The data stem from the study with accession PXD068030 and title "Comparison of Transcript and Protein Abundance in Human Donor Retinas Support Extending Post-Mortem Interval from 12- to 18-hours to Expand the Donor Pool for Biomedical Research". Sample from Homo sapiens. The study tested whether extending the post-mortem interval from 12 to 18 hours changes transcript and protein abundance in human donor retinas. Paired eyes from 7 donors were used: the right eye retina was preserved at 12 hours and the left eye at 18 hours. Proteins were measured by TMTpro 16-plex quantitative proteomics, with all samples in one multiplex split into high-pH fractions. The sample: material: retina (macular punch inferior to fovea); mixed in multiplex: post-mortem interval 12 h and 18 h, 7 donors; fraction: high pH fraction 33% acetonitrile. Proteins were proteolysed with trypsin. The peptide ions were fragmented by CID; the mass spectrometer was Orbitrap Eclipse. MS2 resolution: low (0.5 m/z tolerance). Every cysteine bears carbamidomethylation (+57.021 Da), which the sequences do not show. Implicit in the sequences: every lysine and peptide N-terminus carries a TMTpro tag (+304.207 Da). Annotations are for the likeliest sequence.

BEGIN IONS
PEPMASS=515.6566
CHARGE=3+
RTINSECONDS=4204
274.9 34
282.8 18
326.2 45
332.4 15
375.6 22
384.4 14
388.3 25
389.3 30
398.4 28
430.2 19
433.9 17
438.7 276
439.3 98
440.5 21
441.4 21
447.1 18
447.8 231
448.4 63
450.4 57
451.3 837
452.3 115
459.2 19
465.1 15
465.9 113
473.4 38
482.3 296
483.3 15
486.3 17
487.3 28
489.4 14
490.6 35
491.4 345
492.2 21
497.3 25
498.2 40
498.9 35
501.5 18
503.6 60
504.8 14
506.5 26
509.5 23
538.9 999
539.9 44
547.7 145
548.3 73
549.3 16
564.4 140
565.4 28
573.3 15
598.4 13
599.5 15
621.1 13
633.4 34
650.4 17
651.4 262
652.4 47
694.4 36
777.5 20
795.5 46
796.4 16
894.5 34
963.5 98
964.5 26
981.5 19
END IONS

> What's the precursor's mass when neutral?
A neutral mass of 1543.948 Da follows from (m/z − 1.00728) × 3.

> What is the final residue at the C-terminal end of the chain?
K (lysine).

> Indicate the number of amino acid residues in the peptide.
The peptide is 8 residues long.

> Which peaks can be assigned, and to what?
326.2 [y3^2]; 398.4 [b4^2]; 438.7 [b5-H2O^2]; 447.8 [b5^2]; 451.3 [y1]; 538.9 [b7-H2O^2]; 547.7 [y7^2 or b7^2]; 564.4 [y2]; 633.4 [y3-H2O]; 651.4 [y3]; 652.4 [y3 isotope]; 694.4 [b3]; 777.5 [b4-H2O]; 795.5 [b4]; 796.4 [b4 isotope]; 894.5 [b5]; 963.5 [b6-H2O or y6-NH3]; 981.5 [b6]

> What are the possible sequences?
1) FIETVSLK	99%

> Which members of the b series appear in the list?
b3, b4, b5 and b6.

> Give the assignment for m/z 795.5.
For m/z 795.5, the assignment is b4: the first 4 residues (FIET), charge 1+.

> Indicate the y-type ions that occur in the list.
y1, y2 and y3.

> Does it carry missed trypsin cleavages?
No site was missed.